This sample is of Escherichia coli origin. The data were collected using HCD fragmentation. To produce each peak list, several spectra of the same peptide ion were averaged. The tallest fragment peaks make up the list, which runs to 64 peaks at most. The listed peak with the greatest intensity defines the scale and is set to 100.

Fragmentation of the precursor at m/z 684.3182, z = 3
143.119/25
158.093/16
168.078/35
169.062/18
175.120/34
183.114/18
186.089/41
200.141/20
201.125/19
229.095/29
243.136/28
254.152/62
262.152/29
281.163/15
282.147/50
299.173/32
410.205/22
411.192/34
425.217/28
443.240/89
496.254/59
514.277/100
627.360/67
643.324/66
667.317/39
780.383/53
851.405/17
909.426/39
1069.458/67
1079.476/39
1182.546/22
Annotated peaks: 158.093 a2 | 168.078 b2-H2O | 169.062 b2-NH3 | 175.120 y1 | 186.089 b2 | 229.095 int NN | 243.136 int IE | 262.152 y2 | 281.163 b3-H2O | 282.147 b3-NH3 | 299.173 b3 | 410.205 b4-H2O | 411.192 b4-NH3 | 425.217 y3 | 496.254 y4 | 643.324 y5 | 780.383 y6 | 851.405 b8-H2O | 909.426 y7 | 1069.458 y8 | 1182.546 y9
Best match: QGIEVNNNLC[+57.0215]EHFAYSR (99%)
Mods: carbamidomethylation on C10; Chemical formula: C87H131N27O29S; Explained intensity: 60%; Backbone bonds with an ion: 11 of 16; Species: Escherichia coli